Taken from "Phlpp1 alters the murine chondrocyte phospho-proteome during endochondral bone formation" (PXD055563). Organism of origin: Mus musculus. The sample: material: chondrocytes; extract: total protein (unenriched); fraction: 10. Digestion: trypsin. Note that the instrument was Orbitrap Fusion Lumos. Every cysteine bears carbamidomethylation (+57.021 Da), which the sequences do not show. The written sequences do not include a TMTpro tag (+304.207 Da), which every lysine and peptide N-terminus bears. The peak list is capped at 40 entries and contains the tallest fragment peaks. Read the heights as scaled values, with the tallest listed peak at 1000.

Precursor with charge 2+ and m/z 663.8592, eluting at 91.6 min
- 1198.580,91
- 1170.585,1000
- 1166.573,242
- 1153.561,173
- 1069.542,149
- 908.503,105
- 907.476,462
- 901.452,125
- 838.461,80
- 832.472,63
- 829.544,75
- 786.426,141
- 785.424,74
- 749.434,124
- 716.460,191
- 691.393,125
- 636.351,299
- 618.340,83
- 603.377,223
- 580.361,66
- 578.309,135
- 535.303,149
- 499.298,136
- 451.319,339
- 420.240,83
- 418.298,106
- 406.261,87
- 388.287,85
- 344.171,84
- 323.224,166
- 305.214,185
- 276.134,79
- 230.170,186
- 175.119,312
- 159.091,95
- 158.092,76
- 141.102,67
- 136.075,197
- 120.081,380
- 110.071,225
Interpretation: DASIFQWR
Certainty: very strong
Modifications: only the fixed ones
Calculated mass: 1325.7053 Da
Precursor mass error: -1.1 ppm
Cleavages seen: 5 of 7
Source protein: Echinoderm microtubule-associated protein-like 3 (Eml3, Q8VC03)
Position in protein: 862-869
Fragment annotation: 120.081 = Imm-F; 158.092 = y1-NH3; 159.091 = Imm-W; 175.119 = y1; 305.214 = whole tag; 344.171 = y2-NH3; 420.240 = b1; 578.309 = b3; 691.393 = b4; 838.461 = b5; 907.476 = y7